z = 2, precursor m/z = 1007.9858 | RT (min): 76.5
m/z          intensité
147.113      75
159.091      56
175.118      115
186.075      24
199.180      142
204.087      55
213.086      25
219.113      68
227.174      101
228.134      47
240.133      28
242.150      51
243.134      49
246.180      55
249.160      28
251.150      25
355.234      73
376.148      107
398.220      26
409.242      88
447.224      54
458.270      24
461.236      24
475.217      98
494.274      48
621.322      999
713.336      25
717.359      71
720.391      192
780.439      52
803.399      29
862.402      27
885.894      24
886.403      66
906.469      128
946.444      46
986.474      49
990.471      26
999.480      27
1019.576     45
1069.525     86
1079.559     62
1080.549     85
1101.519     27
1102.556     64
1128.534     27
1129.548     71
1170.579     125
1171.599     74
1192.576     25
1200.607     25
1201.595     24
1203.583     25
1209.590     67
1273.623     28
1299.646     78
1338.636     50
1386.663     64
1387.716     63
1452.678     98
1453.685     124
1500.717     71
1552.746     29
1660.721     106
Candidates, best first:
#1 LLQC[Carbamidomethyl]NSETYWVPDYVK (confident, 99%)
Modifications: carbamidomethylation on C4
Precursor error: +3.2 ppm
Bond coverage: 12 of 15
Species: Nasonia vitripennis
Measured neutral mass: 2013.957 Da
Order not fixed by the main ion series: S6-E7, P12-D13
Peaks accounted for:
621.322,y5
720.391,y6
199.180,a2
906.469,y7
1170.579,y9
376.148,PDY internal
1660.721,y13
227.174,b2
475.217,VPDY internal
409.242,y3
1069.525,y8
147.113,y1
355.234,b3
1500.717,y12
1386.663,y11
159.091,immonium W
246.180,y2
242.150,LQ internal
999.480,prec-NH3++
213.086,PD internal
885.894,y14-H2O++

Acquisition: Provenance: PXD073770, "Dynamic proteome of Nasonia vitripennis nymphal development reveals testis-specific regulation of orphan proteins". The sample was taken from Nasonia vitripennis. Protease used: trypsin. Tandem mass spectra were obtained on Q Exactive HF.